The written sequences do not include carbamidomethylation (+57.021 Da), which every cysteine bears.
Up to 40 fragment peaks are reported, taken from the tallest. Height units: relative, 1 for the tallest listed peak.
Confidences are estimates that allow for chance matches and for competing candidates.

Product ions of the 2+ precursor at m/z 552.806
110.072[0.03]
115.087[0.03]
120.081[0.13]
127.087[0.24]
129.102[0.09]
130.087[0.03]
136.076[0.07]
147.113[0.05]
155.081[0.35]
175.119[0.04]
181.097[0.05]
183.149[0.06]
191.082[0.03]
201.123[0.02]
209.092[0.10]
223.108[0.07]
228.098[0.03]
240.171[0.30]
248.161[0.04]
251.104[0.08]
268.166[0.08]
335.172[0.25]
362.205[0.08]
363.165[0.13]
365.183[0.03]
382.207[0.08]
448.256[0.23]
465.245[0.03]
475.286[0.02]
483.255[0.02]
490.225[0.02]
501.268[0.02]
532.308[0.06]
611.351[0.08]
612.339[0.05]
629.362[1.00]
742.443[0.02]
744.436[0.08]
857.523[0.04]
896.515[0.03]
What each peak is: y(1) at 147.113 | y(2) at 248.161 | y(3) at 362.205 | y(4) at 475.286 | y(5) at 532.308 | y(6) at 629.362 | y(7) at 742.443 | y(9) at 896.515 | b(2) at 209.092 | b(4) at 363.165 | y(1)-18 at 129.102 | y(1)-17 at 130.087 | y(6)-18 at 611.351 | y(6)-17 at 612.339 | b(2)-18 at 191.082 | a(2) at 181.097 | a(4) at 335.172 | int PG-28 at 127.087 | int PG at 155.081 | int GPL at 268.166 | int PGLN at 382.207 | int PGLNT at 483.255
ID: (pyro)-QPGPLPGLNTK - 99%
Mods: cyclisation to pyroglutamate on the N-terminus
Elemental formula: C50H81N13O15
Explained intensity: 69%
Cleavages seen: 8 of 10
Source protein: lactoylglutathione lyase (LOC100838011, I1I0X2)
Taxon: Brachypodium distachyon
Precursor neutral mass: 1103.597 Da
Order not shown by the fragments: Q1-P2, G3-P4

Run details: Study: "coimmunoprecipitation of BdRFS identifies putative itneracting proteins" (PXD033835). The sample material stems from Brachypodium distachyon. Sample details: material: leaf; health: healthy; extract: co-immunoprecipitation eluate, in-gel trypsin digest. Cleavage enzyme: trypsin. The instrument used was Q Exactive HF. The software merged each recognised isotope cluster into one peak at charge 1.